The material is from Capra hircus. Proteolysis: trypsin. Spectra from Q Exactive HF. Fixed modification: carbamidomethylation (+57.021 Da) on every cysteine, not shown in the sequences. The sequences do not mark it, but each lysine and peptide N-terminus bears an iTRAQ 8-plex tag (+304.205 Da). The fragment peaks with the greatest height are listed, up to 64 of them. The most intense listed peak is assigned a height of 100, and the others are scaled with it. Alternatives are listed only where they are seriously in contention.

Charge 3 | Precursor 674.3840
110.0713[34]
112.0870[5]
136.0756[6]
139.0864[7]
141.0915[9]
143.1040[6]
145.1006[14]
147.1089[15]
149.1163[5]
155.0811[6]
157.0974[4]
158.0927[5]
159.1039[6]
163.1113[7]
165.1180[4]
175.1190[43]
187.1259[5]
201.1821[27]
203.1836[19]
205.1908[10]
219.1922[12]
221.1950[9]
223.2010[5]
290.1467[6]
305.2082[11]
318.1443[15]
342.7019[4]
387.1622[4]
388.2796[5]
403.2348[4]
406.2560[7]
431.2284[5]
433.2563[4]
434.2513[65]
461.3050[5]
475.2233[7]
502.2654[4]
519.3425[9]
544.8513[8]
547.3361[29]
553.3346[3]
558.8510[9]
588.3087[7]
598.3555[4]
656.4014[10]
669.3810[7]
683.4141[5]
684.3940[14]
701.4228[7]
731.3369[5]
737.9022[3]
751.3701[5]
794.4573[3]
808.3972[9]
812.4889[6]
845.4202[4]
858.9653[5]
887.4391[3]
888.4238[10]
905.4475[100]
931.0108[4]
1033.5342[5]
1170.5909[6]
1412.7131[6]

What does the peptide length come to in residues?
Residues: 12.

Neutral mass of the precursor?
The expression (m/z − 1.00728) × 3 evaluates to 2020.130 Da.

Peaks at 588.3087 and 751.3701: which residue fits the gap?
It works out to 163.0614, which fits tyrosine (Y) (residue mass 163.0633).

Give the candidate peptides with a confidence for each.
EIHKPGYLANDR
Probability: 0.99

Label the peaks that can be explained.
110.0713	immonium H
112.0870	immonium R-NH3
136.0756	immonium Y
155.0811	int PG
158.0927	y1-NH3
175.1190	y1
290.1467	y2
318.1443	int PGY
342.7019	b3++
387.1622	y3-NH3
406.2560	a1
431.2284	int PGYL
434.2513	b1
475.2233	y4
502.2654	int PGYLA
519.3425	a2
547.3361	b2
558.8510	b4++
588.3087	y5
656.4014	a3
669.3810	y9++
684.3940	b3
737.9022	y10++
751.3701	y6
794.4573	y11++
808.3972	y7
887.4391	y8-H2O
888.4238	y8-NH3
905.4475	y8

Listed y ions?
y1, y2, y4, y5, y6, y7, y8, y9, y10 and y11.

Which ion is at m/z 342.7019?
The ion at m/z 342.7019 is b3++, corresponding to the first 3 residues (EIH), charge 2+.

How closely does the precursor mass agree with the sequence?
We calculate m/z 674.3845, so the error is -0.7 ppm.